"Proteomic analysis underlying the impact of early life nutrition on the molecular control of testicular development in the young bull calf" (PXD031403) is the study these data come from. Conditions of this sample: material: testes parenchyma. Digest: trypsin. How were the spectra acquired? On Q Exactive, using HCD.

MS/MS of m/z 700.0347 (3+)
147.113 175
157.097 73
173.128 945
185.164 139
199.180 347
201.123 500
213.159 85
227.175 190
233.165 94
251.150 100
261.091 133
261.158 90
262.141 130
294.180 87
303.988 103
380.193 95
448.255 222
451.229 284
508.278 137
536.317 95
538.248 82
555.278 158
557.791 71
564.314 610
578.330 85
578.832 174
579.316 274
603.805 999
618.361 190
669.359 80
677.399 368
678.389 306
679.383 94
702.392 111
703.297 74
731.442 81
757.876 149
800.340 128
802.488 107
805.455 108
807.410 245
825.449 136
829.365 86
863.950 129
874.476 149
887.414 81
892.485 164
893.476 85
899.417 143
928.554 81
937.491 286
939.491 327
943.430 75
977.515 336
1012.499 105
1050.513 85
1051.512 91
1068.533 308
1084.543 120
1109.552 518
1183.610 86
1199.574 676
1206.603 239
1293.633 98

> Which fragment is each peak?
y1 +K (147.113); y2 +F (294.180); y5 +FDI (669.359); y7 +DD (899.417); y8 +I (1012.499); y9 +P (1109.552); y9++ (555.278); y10 +P (1206.603); y10++ (603.805); y11 +S (1293.633); b2 +IH (251.150); b3 +E (380.193); b4 +A (451.229); b5 +I (564.314); b6 +I (677.399); b7 +Q (805.455); b8 +S (892.485); b8-H2O (874.476); a5 (536.317); int. PPIDD (538.248); int. PIDDFD (703.297)

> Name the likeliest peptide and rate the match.
IHEAIIQSPPIDDFDIFK (0.99)
Looks chimeric with: TVMENFVAFVDK (2+, m/z 700.35): b2 (201.123); y2 (262.141); y4 (508.278); y5 (579.316); y7 (825.449); y8 (939.491); y9 (1068.533); y10 (1199.574)